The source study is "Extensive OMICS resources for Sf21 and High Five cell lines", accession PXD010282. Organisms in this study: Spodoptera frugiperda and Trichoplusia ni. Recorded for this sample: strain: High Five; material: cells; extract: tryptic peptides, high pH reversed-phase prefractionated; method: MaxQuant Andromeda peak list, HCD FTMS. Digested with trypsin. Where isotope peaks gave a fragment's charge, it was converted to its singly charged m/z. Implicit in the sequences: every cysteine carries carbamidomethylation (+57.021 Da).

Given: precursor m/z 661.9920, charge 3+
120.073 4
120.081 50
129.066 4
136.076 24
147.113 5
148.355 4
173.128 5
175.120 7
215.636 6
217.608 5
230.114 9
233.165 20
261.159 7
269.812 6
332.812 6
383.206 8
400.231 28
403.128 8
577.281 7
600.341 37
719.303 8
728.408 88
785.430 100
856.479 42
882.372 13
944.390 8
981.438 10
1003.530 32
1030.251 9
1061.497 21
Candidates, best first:
- TQVTCEYVFAGGATVPQR (confidence 99%)
Theoretical neutral mass: 1982.9520 Da; Precursor error: +1.1 ppm; Explained intensity: 79%; Cleavages seen: 10 of 17; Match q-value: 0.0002; Residues the ladder does not order: T1-Q2, V3-E6, G12-A13, T14-V15, P16-Q17
Interpreted peaks:
120.081	imm. F
129.066	internal AG
136.076	imm. Y
175.120	y(1)
230.114	b(2)
383.206	y(3)-NH3
400.231	y(3)
600.341	y(5)
719.303	b(6)
728.408	y(7)
785.430	y(8)
856.479	y(9)
882.372	b(7)
981.438	b(8)
1003.530	y(10)